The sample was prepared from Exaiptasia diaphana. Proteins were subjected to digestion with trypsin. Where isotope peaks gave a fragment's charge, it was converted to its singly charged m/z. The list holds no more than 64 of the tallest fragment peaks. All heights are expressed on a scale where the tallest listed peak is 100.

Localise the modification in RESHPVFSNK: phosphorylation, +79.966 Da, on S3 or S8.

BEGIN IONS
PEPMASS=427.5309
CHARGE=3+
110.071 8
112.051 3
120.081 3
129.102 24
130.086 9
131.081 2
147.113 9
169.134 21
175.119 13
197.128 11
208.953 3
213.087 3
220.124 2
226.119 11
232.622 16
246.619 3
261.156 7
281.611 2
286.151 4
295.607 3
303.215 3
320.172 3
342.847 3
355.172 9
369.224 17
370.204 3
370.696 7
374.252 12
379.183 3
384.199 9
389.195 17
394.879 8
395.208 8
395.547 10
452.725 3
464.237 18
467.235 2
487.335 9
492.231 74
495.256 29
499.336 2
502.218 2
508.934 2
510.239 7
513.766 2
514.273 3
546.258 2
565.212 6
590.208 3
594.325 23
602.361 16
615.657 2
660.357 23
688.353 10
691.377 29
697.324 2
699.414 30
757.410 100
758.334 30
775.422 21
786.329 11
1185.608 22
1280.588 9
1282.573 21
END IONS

A fit to y4 at 495.256, y5 at 594.325 and y6 at 691.377 is obtained with S3 and not with S8. With the modification at S3, the peptide reads RES[Phospho]HPVFSNK.

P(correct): 0.99
Interpreted peaks: 147.113 y1 | 261.156 y2 | 131.081 y2++ | 495.256 y4 | 594.325 y5 | 691.377 y6 | 286.151 b2 | 590.208 b4 | 295.607 b4++ | 786.329 b6 | 129.102 y1-H2O | 130.086 y1-NH3 | 355.172 b3-H3PO4 | 492.231 b4-H3PO4 | 246.619 b4-H3PO4++ | 688.353 b6-H3PO4 | 758.334 a6 | 110.071 immonium H | 120.081 immonium F